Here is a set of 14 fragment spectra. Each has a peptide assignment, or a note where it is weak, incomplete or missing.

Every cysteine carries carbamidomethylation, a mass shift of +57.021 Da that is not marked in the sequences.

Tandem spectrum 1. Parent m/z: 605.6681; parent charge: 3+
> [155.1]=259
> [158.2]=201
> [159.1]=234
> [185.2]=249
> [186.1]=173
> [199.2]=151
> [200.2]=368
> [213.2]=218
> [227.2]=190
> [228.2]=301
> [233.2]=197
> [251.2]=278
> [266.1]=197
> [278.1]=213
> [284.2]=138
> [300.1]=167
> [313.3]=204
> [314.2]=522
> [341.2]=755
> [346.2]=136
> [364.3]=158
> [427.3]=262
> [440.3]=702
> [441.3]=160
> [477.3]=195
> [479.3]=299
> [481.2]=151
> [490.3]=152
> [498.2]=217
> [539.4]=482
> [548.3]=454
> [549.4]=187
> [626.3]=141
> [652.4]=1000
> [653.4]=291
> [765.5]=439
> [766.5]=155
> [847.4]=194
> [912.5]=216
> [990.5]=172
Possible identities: {"NAQLAQYNFILVVGEK(+8)": 0.99}
Monoisotopic mass: 1813.9818 Da
Order taken from the database: N1-Q3, Y7-N8
Ions assigned: {"y1": 155.1, "y2": 284.2, "y3": 341.2, "y4": 440.3, "y5": 539.4, "y6": 652.4, "y7": 765.5, "y8": 912.5, "b3": 314.2, "b4": 427.3, "b5": 498.2, "b6": 626.3, "y2-H2O": 266.1, "b5-NH3": 481.2, "a2": 158.2, "y4 isotope": 441.3, "y6 isotope": 653.4}

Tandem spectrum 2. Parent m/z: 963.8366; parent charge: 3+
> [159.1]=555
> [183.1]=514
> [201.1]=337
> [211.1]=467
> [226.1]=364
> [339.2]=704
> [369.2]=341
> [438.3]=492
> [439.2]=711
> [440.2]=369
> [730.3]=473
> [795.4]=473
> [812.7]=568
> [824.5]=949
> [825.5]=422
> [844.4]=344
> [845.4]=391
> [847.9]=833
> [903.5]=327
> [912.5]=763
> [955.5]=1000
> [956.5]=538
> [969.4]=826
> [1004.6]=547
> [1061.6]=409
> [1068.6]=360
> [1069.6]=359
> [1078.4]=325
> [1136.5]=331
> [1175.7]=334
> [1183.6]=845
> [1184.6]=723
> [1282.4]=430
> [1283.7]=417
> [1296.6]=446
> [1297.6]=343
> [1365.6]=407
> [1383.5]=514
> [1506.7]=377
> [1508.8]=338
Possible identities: none found

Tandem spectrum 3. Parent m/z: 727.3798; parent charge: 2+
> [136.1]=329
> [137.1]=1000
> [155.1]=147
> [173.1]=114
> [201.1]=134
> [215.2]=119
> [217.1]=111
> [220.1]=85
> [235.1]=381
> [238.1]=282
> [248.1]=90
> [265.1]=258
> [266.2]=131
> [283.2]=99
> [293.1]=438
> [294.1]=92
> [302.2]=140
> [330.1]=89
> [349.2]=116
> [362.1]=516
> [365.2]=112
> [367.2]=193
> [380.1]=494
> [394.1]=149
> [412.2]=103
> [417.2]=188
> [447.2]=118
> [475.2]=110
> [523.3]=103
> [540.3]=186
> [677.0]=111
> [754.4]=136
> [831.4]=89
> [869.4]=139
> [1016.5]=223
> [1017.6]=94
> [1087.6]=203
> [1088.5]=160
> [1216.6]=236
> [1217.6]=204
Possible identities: {"TK(+8)EAFDTIQEQK(+8)": 0.99}
Monoisotopic mass: 1452.7431 Da
Order taken from the database: T7-I8
Ions assigned: {"y1": 155.1, "y2": 283.2, "y3": 412.2, "y4": 540.3, "y6": 754.4, "y7": 869.4, "y8": 1016.5, "y9": 1087.6, "y10": 1216.6, "y11++": 677.0, "b2": 238.1, "b3": 367.2, "y1-H2O": 137.1, "y2-H2O": 265.1, "y3-H2O": 394.1, "y4-NH3": 523.3, "b2-H2O": 220.1, "b3-H2O": 349.2, "y8 isotope": 1017.6, "y9 isotope": 1088.5, "y10 isotope": 1217.6}

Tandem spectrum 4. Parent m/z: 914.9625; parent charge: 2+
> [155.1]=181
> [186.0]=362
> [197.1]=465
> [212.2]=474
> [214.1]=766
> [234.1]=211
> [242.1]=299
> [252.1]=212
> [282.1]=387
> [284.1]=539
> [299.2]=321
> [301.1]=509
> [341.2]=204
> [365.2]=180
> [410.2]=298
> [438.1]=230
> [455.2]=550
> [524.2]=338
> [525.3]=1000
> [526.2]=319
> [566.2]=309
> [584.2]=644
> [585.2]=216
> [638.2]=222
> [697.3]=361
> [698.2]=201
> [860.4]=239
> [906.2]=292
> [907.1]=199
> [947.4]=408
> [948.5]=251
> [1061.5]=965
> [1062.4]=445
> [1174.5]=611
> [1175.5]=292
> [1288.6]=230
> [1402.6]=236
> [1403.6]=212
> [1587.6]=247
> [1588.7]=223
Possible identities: {"QLGQDLLNSYIENEGK(+8)": 0.99}
Monoisotopic mass: 1827.9094 Da
Order taken from the database: Q1-L2, D5-L6
Ions assigned: {"y1": 155.1, "y2": 212.2, "y3": 341.2, "y4": 455.2, "y5": 584.2, "y6": 697.3, "y7": 860.4, "y8": 947.4, "y9": 1061.5, "y10": 1174.5, "y12": 1402.6, "y14": 1587.6, "b2": 242.1, "b3": 299.2, "y4-NH3": 438.1, "y5-H2O": 566.2, "b3-NH3": 282.1, "b4-NH3": 410.2, "b5-H2O": 524.2, "b5-NH3": 525.3, "b6-NH3": 638.2, "a2": 214.1, "p-H2O++": 906.2, "b5-NH3 isotope": 526.2, "y5 isotope": 585.2, "y6 isotope": 698.2, "y8 isotope": 948.5, "y9 isotope": 1062.4, "y10 isotope": 1175.5, "y12 isotope": 1403.6, "y14 isotope": 1588.7}

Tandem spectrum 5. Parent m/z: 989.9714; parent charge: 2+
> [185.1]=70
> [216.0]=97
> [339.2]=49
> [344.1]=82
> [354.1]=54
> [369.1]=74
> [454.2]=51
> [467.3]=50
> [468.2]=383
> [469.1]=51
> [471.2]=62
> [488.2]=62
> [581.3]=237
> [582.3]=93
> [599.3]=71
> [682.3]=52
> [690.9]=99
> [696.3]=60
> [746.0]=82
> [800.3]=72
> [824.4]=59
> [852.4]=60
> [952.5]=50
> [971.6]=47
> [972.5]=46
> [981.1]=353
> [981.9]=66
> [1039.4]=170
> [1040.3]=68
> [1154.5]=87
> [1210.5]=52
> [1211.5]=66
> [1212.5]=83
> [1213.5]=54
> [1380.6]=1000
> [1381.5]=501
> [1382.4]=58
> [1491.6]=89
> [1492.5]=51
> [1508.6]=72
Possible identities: {"VGVSQQPEDSQQDLPGER(+10)": 0.99}
Monoisotopic mass: 1977.9267 Da
Order taken from the database: V1-Q5, P7-E8, Q12-D13, P15-E17
Ions assigned: {"y1": 185.1, "y4": 468.2, "y5": 581.3, "y7": 824.4, "y8": 952.5, "y9": 1039.4, "y10": 1154.5, "y12": 1380.6, "y12++": 690.9, "y13": 1508.6, "b5": 471.2, "b6": 599.3, "y3-NH3": 354.1, "y13-NH3": 1491.6, "y13-H2O++": 746.0, "b5-NH3": 454.2, "p-H2O++": 981.1, "y4 isotope": 469.1, "y9 isotope": 1040.3, "y12 isotope": 1381.5, "y13-NH3 isotope": 1492.5}

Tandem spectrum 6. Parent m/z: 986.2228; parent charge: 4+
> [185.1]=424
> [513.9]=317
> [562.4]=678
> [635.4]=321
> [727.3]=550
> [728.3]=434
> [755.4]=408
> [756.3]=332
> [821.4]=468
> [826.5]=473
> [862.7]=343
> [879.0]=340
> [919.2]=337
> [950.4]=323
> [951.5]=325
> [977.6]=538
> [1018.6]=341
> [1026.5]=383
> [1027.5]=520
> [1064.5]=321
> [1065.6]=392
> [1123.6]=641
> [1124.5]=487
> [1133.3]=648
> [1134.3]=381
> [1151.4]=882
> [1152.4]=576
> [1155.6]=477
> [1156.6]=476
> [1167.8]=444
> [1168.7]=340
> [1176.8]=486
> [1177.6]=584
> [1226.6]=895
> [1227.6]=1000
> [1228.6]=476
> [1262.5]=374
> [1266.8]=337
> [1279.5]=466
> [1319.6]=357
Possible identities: no reliable match

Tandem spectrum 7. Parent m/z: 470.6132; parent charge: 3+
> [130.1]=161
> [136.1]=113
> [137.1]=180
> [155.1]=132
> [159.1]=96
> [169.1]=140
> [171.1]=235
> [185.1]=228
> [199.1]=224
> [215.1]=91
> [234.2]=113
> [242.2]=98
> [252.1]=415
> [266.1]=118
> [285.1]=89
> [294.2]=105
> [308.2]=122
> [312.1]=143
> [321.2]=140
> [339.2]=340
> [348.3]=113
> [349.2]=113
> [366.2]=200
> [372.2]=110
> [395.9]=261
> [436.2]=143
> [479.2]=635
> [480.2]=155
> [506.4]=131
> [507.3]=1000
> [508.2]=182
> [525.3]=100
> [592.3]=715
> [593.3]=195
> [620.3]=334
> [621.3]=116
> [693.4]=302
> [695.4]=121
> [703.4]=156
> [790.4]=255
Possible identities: {"GR(+10)DPALPTLLNPK(+8)": 0.99}
Monoisotopic mass: 1408.8157 Da
Order taken from the database: G1-D3
Ions assigned: {"y1": 155.1, "y2": 252.1, "y3": 366.2, "y4": 479.2, "y5": 592.3, "y6": 693.4, "y7": 790.4, "y7++": 395.9, "b3": 339.2, "b4": 436.2, "b5": 507.3, "b6": 620.3, "y1-H2O": 137.1, "y2-H2O": 234.2, "b3-H2O": 321.2, "y4 isotope": 480.2, "b5 isotope": 508.2, "y5 isotope": 593.3, "b6 isotope": 621.3}

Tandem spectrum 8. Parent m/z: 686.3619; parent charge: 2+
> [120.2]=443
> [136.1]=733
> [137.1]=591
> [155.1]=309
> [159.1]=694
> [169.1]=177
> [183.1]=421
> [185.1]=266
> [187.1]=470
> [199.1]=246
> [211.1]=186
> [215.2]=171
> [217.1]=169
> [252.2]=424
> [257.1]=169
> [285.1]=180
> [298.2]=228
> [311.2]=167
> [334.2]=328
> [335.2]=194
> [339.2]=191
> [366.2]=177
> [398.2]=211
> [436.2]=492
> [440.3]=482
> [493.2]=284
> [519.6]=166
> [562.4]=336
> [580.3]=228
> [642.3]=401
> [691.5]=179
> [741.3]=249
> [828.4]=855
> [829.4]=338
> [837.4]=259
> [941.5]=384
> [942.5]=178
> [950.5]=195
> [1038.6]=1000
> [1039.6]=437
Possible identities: {"SVFPLSVSDSPAR(+10)": 0.99}
Monoisotopic mass: 1370.7069 Da
Order taken from the database: S1-V2, S8-D9, S10-A12
Ions assigned: {"y1": 185.1, "y4": 440.3, "y6": 642.3, "y7": 741.3, "y8": 828.4, "y9": 941.5, "y10": 1038.6, "b2": 187.1, "b3": 334.2, "b2-H2O": 169.1, "a2": 159.1, "imm F": 120.2, "y8 isotope": 829.4, "y9 isotope": 942.5, "y10 isotope": 1039.6}

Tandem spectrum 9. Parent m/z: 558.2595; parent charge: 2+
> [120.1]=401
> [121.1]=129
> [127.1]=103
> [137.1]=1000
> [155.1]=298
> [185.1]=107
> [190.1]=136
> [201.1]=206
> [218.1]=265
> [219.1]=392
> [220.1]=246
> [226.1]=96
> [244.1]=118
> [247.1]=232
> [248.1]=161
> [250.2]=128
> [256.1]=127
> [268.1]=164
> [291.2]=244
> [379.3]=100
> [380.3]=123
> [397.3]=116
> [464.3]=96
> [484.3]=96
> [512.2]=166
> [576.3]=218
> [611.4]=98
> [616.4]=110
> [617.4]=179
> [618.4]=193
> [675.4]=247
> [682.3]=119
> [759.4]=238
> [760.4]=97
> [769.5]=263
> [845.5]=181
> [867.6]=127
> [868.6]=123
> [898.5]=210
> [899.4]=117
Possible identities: {"GCESAVDELK(+8)": 0.99}
Monoisotopic mass: 1114.5056 Da
Order taken from the database: G1-C2
Ions assigned: {"y1": 155.1, "y2": 268.1, "y3": 397.3, "y4": 512.2, "y5": 611.4, "y6": 682.3, "y7": 769.5, "y8": 898.5, "b2": 218.1, "y1-H2O": 137.1, "y2-H2O": 250.2, "a2": 190.1, "y8 isotope": 899.4}

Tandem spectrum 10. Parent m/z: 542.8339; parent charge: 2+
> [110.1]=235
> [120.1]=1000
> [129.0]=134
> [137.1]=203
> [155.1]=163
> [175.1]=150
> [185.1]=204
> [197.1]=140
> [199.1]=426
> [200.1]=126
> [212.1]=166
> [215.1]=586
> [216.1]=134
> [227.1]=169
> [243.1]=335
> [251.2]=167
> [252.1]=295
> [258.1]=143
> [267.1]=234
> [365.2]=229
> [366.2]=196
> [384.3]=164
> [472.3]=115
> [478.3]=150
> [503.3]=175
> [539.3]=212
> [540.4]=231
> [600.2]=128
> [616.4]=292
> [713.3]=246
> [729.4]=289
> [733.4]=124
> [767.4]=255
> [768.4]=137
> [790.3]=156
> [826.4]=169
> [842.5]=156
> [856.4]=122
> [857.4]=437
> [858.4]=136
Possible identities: {"EIIILHNPK(+8)": 0.99}
Monoisotopic mass: 1083.6532 Da
Order taken from the database: none
Ions assigned: {"y1": 155.1, "y2": 252.1, "y3": 366.2, "y4": 503.3, "y5": 616.4, "y6": 729.4, "y6++": 365.2, "y7": 842.5, "y8++": 478.3, "b2": 243.1, "y1-H2O": 137.1, "a2": 215.1, "imm H": 110.1}

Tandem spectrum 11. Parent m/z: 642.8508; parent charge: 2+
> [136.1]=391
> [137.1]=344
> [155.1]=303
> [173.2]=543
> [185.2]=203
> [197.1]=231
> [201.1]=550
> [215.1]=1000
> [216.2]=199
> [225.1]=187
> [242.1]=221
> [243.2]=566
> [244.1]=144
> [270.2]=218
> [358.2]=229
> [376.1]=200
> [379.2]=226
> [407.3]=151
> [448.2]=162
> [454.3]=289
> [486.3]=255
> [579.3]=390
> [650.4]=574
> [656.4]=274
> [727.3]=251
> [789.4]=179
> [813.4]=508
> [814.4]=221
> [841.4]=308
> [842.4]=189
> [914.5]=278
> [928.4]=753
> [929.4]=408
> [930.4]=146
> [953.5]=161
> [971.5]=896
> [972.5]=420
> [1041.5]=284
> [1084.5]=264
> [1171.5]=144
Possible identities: {"LSLGTYASLHGR(+10)": 0.99}
Monoisotopic mass: 1283.6862 Da
Order taken from the database: S8-L9
Ions assigned: {"y1": 185.2, "y2": 242.1, "y3": 379.2, "y5": 579.3, "y6": 650.4, "y7": 813.4, "y7++": 407.3, "y8": 914.5, "y9": 971.5, "y9++": 486.3, "y10": 1084.5, "y11": 1171.5, "b2": 201.1, "y2-NH3": 225.1, "y9-H2O": 953.5, "b5-H2O": 454.3, "a2": 173.2, "imm Y": 136.1, "y7 isotope": 814.4, "y9 isotope": 972.5}

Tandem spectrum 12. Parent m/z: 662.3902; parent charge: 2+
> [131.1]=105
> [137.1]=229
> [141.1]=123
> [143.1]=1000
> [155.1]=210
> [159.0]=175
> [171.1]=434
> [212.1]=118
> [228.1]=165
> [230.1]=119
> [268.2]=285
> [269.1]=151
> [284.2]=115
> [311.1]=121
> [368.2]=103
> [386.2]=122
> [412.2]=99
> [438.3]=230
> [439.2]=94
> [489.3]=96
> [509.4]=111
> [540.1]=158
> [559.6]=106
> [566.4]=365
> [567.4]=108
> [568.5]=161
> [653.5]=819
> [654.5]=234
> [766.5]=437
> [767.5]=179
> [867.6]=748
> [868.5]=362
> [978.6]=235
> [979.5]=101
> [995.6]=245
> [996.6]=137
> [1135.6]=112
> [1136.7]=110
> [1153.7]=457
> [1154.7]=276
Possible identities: {"AVGTQTLSGAGLLK(+8)": 0.99}
Monoisotopic mass: 1322.7649 Da
Order taken from the database: A1-V2, L7-S8, G11-L12
Ions assigned: {"y1": 155.1, "y2": 268.2, "y4": 438.3, "y5": 509.4, "y6": 566.4, "y8": 766.5, "y9": 867.6, "y10": 995.6, "y12": 1153.7, "b2": 171.1, "b3": 228.1, "y1-H2O": 137.1, "y10-NH3": 978.6, "y10-H2O++": 489.3, "y12-H2O": 1135.6, "y12-H2O++": 568.5, "b4-H2O": 311.1, "a2": 143.1, "y6 isotope": 567.4, "y8 isotope": 767.5, "y9 isotope": 868.5, "y10-NH3 isotope": 979.5, "y10 isotope": 996.6, "y12 isotope": 1154.7}

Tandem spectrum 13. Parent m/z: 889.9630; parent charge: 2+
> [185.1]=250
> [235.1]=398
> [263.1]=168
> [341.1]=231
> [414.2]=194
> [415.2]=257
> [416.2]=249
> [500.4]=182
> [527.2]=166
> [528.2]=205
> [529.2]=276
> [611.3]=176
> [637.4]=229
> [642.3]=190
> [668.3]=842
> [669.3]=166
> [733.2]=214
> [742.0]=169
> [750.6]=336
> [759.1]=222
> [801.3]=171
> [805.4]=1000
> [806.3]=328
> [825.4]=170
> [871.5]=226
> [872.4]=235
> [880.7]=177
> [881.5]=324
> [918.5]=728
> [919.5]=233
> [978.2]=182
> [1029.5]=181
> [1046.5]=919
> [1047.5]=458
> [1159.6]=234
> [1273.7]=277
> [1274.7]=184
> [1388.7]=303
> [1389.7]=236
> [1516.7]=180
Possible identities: {"YVQDNIQLHGQQVAR(+10)": 0.99}
Monoisotopic mass: 1777.9099 Da
Order taken from the database: Y1-V2, Q11-A14
Ions assigned: {"y1": 185.1, "y5": 611.3, "y6": 668.3, "y7": 805.4, "y8": 918.5, "y9": 1046.5, "y10": 1159.6, "y11": 1273.7, "y11++": 637.4, "y12": 1388.7, "y13": 1516.7, "y13++": 759.1, "b2": 263.1, "b6": 733.2, "y9-NH3": 1029.5, "a2": 235.1, "p-H2O++": 880.7, "y6 isotope": 669.3, "y7 isotope": 806.3, "y8 isotope": 919.5, "y9 isotope": 1047.5, "y11 isotope": 1274.7, "y12 isotope": 1389.7}

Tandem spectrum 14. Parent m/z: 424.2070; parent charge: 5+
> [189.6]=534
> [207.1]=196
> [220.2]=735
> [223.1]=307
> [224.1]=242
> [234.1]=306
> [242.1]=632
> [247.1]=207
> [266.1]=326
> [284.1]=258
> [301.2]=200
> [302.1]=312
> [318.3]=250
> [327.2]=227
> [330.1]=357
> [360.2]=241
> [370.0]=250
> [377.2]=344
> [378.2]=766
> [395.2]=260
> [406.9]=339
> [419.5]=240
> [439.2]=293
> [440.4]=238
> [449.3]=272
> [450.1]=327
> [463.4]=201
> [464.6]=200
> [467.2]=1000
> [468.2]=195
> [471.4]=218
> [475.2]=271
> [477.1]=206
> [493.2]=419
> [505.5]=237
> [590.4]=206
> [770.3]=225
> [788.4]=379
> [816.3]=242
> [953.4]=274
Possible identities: {"R(+10)YHVSYHHQEYNDGR(+10)K(+8)": 0.99}
Monoisotopic mass: 2115.9982 Da
Order taken from the database: R1-Y2, H8-Q9, Y11-N12, G14-K16
Ions assigned: {"y3": 378.2, "y3++": 189.6, "y4": 493.2, "y4++": 247.1, "y6": 770.3, "b2": 330.1, "b3": 467.2, "b3++": 234.1, "b4++": 284.1, "b5++": 327.2, "b6": 816.3, "b7": 953.4, "b9+++": 406.9, "y3-H2O": 360.2, "y4-H2O": 475.2, "b3-H2O": 449.3, "a2": 302.1, "a3": 439.2, "b3 isotope": 468.2}

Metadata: The origin of the sample is Homo sapiens. MS/MS acquired on Orbitrap Fusion. Fragment m/z values are accurate only to about 0.5.